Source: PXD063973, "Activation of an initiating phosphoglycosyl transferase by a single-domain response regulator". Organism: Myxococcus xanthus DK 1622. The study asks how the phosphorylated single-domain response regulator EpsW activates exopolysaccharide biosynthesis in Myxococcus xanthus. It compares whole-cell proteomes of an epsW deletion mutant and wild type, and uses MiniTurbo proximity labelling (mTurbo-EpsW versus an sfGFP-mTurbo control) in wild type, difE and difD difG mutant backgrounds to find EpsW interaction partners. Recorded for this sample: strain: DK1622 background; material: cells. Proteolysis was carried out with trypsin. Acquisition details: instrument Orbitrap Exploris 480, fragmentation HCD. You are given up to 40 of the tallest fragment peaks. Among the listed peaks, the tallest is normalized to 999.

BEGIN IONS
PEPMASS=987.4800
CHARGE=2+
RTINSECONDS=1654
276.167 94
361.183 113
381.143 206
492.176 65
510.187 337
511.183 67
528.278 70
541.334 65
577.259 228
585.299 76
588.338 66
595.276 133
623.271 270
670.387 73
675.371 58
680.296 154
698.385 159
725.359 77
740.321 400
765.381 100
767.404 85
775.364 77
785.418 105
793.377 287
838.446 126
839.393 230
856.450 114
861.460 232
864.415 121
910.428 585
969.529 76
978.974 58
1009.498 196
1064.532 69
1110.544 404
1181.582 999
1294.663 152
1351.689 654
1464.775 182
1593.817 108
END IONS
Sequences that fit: {"TC[Trioxidation]KELGIATVAVYSEADR": "85%", "another sequence or form": "15%"}
Modified residues: trioxidation on C2 | Chemical formula: C82H136N22O32S | Mass error: +2.2 ppm | Matched intensity: 83% | Bonds covered: 13 of 17 | Protein's organism: Myxococcus xanthus | Precursor neutral mass: 1972.945 Da | Order taken from the database: T1-C2, S14-E15, A16-R18
Fragment matches: y3 361.183 | b3 381.143 | b4-H2O 492.176 | b4 510.187 | y5 577.259 | a5 595.276 | b5 623.271 | b6 680.296 | y6 740.321 | a7 765.381 | b7-H2O 775.364 | b7 793.377 | y7 839.393 | y16 2+ 861.460 | b8 864.415 | y8 910.428 | prec-NH3 2+ 978.974 | y9 1009.498 | b10 1064.532 | y10 1110.544 | y11 1181.582 | y12 1294.663 | y13 1351.689 | y14 1464.775 | y15 1593.817